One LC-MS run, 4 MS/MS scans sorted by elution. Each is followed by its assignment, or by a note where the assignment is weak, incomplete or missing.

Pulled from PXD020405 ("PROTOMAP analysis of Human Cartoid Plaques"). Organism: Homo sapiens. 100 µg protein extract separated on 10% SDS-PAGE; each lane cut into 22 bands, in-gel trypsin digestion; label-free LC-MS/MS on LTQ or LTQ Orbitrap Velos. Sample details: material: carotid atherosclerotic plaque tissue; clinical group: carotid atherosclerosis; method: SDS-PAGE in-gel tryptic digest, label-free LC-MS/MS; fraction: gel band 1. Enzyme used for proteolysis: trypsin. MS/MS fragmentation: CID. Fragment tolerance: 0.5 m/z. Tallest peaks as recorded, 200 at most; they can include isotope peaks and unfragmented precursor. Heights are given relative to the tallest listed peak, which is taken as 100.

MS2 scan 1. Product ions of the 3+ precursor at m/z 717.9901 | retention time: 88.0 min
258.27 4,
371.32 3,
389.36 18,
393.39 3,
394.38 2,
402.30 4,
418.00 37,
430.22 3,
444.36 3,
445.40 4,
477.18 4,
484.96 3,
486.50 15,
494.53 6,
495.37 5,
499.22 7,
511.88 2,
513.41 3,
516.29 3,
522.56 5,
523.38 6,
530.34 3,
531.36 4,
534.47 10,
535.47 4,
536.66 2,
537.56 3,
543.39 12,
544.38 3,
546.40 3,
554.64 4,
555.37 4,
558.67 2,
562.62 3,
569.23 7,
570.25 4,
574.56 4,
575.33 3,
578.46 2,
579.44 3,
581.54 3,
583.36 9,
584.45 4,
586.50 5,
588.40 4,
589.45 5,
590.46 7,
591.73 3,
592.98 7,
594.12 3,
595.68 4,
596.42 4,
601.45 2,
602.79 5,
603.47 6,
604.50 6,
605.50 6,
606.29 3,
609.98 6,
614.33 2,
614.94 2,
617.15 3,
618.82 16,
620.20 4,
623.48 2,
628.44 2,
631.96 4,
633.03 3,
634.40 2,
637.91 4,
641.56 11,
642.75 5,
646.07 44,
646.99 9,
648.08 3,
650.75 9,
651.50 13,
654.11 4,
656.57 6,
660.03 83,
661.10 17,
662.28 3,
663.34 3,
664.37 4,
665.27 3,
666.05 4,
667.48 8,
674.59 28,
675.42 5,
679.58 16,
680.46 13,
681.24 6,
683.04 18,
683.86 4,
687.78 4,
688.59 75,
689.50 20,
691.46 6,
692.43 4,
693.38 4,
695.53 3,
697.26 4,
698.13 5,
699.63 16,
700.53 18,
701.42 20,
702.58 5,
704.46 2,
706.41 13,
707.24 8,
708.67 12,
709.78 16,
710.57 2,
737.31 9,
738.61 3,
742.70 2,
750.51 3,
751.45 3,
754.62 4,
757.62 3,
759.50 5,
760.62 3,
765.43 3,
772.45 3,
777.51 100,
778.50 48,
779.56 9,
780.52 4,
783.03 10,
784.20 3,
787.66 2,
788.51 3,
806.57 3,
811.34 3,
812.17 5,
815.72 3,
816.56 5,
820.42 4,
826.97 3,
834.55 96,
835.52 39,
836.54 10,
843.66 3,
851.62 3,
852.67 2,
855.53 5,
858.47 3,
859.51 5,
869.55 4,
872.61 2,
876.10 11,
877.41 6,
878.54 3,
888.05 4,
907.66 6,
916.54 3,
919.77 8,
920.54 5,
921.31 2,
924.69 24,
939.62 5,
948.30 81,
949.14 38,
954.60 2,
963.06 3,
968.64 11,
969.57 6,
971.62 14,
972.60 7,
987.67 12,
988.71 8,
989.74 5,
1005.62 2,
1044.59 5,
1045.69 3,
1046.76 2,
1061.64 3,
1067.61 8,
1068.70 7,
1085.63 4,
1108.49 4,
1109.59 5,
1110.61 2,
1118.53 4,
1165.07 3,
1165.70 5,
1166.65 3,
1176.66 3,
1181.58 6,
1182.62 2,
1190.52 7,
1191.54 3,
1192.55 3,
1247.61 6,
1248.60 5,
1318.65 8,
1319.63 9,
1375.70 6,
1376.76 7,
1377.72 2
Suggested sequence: AWGSE[Carbamidomethyl]C[Carbamidomethyl]EKC[Carbamidomethyl]PLPGTEAFR
Certainty: 75%
Could also be: AWGSEC[Carbamidomethyl]E[Carbamidomethyl]KC[Carbamidomethyl]PLPGTEAFR (confidence 10%)
Peak labels for the first candidate: 777.51 is y7, 948.30 is y16^2, 688.59 is b11^2, 778.50 is y7 iso1, 389.36 is y7^2, 987.67 is y9, 876.10 is y14^2, 783.03 is y13^2, 583.36 is b9^2, 737.31 is b12^2, 919.77 is y15^2, 988.71 is y9 iso1, 877.41 is b7, 878.54 is b7 iso1

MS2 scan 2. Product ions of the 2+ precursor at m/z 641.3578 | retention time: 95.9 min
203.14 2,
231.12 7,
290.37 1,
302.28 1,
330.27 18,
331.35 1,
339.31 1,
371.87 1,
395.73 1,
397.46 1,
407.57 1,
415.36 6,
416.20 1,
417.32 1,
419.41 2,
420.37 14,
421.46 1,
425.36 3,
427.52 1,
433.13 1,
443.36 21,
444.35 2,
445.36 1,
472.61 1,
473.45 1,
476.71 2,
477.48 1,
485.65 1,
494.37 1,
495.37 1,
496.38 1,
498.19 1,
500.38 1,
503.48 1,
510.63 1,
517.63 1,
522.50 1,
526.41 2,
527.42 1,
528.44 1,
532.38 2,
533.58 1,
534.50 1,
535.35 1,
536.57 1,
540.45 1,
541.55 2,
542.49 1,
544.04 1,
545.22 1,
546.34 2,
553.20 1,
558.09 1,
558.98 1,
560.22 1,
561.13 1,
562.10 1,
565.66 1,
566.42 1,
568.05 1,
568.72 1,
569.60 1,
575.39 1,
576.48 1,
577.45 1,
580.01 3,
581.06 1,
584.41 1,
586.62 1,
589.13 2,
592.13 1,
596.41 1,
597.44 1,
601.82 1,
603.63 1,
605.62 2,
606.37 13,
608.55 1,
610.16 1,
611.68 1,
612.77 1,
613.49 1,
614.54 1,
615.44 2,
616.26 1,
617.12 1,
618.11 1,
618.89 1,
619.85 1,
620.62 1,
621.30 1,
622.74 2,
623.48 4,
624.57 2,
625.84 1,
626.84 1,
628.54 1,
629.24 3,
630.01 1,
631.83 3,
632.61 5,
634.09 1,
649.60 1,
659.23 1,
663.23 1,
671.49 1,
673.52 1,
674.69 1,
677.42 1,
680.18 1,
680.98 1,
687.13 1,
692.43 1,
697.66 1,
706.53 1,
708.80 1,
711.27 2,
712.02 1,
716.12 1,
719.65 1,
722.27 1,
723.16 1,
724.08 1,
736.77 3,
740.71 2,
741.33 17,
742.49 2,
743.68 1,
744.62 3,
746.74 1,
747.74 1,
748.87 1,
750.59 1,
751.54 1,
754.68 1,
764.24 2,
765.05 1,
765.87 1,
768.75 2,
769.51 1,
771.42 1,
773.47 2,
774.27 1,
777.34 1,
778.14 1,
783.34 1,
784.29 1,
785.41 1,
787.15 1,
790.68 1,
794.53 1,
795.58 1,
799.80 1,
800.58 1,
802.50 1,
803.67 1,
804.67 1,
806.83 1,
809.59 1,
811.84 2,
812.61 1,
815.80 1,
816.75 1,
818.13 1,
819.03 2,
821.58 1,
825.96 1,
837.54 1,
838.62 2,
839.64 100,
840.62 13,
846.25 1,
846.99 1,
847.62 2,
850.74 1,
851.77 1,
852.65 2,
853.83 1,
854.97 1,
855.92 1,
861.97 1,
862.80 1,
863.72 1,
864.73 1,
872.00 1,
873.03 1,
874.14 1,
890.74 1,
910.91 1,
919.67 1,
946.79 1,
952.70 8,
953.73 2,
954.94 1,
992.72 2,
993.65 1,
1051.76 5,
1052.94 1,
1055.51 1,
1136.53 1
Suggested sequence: TEVIPPLIEN[Deamidated]R
Certainty: 90%
Peak labels: 839.64 is y7, 443.36 is b4, 330.27 is b3, 420.37 is y7^2, 840.62 is y7 iso1, 952.70 is y8, 231.12 is b2, 415.36 is a4, 1051.76 is y9, 632.61 is prec-H2O^2, 425.36 is b4-H2O, 953.73 is y8 iso1, 444.35 is b4 iso1, 419.41 is y3, 526.41 is y9^2, 1052.94 is y9 iso1

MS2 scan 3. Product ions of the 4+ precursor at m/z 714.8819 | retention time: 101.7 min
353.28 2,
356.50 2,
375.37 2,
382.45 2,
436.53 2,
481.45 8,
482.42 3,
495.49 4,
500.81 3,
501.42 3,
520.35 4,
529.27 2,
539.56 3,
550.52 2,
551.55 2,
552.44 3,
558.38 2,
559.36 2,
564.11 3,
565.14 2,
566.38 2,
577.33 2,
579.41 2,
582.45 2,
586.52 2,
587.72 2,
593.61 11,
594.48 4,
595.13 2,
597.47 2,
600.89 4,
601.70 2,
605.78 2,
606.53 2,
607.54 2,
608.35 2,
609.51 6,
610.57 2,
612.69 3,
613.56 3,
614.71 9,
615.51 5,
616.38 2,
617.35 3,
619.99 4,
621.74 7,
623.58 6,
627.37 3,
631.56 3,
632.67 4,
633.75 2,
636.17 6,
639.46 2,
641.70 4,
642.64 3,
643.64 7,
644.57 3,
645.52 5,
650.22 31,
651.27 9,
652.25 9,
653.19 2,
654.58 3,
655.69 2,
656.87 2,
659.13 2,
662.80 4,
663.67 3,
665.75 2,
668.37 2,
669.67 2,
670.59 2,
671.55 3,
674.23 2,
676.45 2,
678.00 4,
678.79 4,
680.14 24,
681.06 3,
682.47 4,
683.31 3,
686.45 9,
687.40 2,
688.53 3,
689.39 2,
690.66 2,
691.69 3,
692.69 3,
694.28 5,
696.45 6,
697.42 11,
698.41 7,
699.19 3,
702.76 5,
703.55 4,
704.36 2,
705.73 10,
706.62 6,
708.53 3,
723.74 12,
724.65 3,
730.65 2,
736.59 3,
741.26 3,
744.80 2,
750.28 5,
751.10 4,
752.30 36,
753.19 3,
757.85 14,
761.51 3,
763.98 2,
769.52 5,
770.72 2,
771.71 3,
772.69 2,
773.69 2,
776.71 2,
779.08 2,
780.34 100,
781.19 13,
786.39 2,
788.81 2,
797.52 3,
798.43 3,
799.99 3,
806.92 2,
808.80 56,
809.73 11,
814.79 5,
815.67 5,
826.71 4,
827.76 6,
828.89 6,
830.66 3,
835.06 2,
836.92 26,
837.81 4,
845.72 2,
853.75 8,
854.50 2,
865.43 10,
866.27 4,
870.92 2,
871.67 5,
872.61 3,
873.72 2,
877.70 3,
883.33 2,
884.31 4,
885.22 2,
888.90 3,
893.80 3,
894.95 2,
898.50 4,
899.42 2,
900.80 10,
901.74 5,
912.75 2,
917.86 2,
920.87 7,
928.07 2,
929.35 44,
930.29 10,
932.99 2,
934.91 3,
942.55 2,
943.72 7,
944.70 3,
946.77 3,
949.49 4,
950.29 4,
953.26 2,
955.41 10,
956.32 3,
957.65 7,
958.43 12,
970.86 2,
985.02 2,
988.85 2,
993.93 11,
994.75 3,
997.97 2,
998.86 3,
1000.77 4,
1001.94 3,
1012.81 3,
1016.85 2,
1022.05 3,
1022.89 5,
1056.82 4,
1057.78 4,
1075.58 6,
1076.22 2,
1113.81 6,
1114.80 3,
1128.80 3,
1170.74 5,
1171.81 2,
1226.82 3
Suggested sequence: no confident match

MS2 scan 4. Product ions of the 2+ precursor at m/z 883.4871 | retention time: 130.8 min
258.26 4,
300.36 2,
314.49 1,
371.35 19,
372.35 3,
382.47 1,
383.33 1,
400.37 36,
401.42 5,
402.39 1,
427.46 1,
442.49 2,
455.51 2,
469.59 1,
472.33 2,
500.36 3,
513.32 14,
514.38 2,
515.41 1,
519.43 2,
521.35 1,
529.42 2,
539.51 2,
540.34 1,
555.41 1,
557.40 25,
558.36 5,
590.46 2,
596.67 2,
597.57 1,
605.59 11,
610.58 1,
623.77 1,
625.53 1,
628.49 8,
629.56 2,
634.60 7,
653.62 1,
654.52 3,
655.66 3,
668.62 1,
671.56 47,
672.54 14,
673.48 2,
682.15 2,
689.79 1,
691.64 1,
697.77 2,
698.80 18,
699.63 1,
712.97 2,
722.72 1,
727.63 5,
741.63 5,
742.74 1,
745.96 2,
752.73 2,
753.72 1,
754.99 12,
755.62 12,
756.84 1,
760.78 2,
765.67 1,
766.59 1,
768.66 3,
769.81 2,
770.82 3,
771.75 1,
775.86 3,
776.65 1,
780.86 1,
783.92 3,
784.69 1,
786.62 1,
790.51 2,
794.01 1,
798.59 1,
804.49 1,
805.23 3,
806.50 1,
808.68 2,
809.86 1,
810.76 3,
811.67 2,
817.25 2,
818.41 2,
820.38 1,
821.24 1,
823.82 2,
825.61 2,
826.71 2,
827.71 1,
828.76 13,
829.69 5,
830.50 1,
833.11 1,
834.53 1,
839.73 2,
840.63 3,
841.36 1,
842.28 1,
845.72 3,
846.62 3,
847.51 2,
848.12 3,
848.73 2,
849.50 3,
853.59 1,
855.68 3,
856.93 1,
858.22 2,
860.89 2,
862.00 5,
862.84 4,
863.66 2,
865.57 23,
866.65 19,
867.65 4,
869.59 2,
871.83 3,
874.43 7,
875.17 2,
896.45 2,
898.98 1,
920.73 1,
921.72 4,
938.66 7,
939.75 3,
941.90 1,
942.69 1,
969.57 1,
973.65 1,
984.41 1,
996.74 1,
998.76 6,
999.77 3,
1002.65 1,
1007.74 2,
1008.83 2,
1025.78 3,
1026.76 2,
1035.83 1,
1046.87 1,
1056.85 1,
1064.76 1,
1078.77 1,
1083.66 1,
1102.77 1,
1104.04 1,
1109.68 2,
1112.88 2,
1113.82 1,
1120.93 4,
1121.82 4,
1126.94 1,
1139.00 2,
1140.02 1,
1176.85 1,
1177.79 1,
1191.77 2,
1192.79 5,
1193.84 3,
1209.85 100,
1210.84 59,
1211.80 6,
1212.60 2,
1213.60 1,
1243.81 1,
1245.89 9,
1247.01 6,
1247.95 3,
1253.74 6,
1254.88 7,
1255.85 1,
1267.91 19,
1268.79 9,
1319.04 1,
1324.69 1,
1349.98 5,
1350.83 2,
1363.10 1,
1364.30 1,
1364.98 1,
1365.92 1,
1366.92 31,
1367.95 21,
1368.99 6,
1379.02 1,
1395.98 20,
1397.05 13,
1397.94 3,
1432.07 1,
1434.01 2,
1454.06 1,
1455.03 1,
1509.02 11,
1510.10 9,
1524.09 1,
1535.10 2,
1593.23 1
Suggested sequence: [Carbamidomethyl]-TVLWPNGLSLDIPAGR
Certainty: 75%
Peak labels: 1209.85 is y12, 1210.84 is y12 iso1, 400.37 is y4, 1366.92 is b12, 557.40 is b4, 1367.95 is b12 iso1, 1395.98 is y13, 371.35 is b3, 698.80 is y13^2, 513.32 is y5, 828.76 is y8, 1397.05 is y13 iso1, 754.99 is y14^2, 1509.02 is y14, 605.59 is y12^2, 1510.10 is y14 iso1, 628.49 is y6, 938.66 is b8, 1253.74 is b11, 998.76 is y10, 829.69 is y8 iso1, 741.63 is y7, 1192.79 is y12-NH3, 401.42 is y4 iso1, 558.36 is b4 iso1, 258.26 is b2, 921.72 is b8-NH3, 999.77 is y10 iso1, 1193.84 is y12-NH3 iso1, 1025.78 is b9, 768.66 is b6, 939.75 is b8 iso1, 372.35 is b3 iso1, 654.52 is b5, 514.38 is y5 iso1, 1112.88 is y11, 825.61 is b7, 808.68 is b7-NH3, 629.56 is y6 iso1, 1026.76 is b9 iso1, 742.74 is y7 iso1, 809.86 is b7-NH3 iso1, 1113.82 is y11 iso1